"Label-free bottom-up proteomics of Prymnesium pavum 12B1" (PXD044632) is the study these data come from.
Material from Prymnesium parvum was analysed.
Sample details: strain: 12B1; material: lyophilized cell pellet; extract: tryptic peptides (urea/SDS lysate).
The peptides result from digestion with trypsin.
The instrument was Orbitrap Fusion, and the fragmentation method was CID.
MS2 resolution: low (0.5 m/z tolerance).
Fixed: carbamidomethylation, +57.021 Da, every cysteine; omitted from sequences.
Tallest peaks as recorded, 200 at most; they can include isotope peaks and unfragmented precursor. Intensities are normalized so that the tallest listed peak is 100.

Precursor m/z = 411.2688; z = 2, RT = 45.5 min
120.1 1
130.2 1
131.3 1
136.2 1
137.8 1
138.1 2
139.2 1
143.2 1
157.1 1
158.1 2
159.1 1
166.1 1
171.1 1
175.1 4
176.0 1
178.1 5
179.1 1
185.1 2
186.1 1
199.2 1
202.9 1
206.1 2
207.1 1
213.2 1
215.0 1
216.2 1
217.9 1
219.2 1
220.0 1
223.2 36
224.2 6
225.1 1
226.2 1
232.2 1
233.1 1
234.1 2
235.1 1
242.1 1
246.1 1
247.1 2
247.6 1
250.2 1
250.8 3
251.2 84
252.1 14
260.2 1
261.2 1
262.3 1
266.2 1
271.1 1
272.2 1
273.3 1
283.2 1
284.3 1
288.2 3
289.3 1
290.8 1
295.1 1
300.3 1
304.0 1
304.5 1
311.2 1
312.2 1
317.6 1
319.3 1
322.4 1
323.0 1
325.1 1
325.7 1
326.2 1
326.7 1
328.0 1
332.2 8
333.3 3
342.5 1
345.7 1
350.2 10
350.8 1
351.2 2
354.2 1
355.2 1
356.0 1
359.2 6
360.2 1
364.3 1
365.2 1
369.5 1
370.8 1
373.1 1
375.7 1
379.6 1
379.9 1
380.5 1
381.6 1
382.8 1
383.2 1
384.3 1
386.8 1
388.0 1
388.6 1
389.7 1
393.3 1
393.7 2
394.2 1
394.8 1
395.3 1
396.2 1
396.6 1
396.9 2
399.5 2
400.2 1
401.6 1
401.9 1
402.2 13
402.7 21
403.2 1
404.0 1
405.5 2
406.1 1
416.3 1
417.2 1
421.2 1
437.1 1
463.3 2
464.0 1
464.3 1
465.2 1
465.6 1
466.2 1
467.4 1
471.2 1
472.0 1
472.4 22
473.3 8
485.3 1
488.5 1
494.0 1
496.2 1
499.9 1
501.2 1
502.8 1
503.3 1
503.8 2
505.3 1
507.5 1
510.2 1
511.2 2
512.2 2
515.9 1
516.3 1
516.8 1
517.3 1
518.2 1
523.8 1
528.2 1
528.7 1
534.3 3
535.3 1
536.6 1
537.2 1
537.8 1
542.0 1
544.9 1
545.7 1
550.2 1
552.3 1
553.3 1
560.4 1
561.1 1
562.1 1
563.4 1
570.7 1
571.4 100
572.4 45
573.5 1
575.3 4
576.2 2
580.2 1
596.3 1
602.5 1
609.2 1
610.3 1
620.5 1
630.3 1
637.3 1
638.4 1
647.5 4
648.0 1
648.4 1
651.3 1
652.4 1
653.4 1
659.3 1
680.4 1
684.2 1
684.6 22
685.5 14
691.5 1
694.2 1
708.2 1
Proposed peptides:
* HLVLAIR - leaning, 70%
* HLVLALR - doubtful, 30%
Precursor neutral mass: 820.523 Da
Fragment assignments, taking the likeliest candidate: 571.4 (y5), 251.2 (b2), 572.4 (y5 isotope), 223.2 (a2), 472.4 (y4), 684.6 (y6), 402.2 (prec-H2O++), 350.2 (b3), 473.3 (y4 isotope), 332.2 (b3-H2O), 359.2 (y3), 175.1 (y1), 647.5 (b6), 288.2 (y2), 534.3 (b5), 463.3 (b4), 360.2 (y3 isotope)